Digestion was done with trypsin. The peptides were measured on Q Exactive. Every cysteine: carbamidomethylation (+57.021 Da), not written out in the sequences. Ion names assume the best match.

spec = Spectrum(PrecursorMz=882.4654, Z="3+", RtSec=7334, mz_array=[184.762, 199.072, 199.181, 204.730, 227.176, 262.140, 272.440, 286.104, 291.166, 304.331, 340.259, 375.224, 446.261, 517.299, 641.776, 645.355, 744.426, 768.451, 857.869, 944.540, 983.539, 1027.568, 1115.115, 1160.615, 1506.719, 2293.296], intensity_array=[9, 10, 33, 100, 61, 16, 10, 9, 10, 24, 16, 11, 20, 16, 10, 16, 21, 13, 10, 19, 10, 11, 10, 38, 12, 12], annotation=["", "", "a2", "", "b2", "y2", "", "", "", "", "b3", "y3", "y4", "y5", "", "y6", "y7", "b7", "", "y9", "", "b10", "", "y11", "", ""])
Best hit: ILLLDEATSALDTESESIVQAALDK
ID confidence: 99%
Mods: none | Monoisotopic mass: 2644.3695 Da | Mass error: +1.9 ppm | Intensity explained: 55% | Cleavages seen: 12 of 24